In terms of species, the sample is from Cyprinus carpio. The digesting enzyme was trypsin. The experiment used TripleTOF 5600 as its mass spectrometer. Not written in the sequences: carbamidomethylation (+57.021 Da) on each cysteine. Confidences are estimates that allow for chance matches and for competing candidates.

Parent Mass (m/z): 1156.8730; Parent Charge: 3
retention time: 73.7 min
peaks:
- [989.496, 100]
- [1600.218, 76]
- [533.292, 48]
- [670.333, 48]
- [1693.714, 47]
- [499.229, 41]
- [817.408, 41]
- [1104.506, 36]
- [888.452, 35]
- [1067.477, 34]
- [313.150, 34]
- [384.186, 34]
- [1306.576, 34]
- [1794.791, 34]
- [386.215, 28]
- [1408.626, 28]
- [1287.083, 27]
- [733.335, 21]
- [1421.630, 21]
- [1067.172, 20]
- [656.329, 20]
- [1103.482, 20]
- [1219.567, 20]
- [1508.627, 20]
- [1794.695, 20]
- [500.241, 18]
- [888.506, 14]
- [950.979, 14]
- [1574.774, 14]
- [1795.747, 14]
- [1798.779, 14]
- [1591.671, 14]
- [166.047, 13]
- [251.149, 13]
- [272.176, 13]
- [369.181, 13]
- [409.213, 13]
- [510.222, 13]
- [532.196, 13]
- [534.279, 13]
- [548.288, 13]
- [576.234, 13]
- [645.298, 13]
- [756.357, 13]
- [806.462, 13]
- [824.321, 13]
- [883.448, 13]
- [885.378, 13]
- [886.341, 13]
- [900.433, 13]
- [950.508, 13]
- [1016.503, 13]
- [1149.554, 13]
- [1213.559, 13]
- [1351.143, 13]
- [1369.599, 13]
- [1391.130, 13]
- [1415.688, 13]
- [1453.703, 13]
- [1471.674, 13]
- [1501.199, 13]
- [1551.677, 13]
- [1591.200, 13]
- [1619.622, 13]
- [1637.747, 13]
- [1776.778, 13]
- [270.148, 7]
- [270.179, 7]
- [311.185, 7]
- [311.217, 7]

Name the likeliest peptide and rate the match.
#1 GVIPTNADQFEINFKTGQSDSDDTAFHFNPR (confidence 0.99)

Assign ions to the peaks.
b3: 270.179
y2: 272.176
int(PTN): 313.150
y3-NH3: 369.181
int(PTNA): 384.186
y3: 386.215
y6++: 409.213
y4: 533.292
y5: 670.333
y6: 817.408
y7: 888.452
y8: 989.496
y9: 1104.506
y21++: 1213.559
y10: 1219.567
y22++: 1287.083
y11: 1306.576
y23++: 1351.143
b26-H2O++: 1391.130
y24++: 1408.626
y12: 1421.630
y26++: 1501.199
y13: 1508.627
y27++: 1551.677
y28-H2O++: 1591.200
y28++: 1600.218
y15: 1693.714
y16-H2O: 1776.778
y16: 1794.791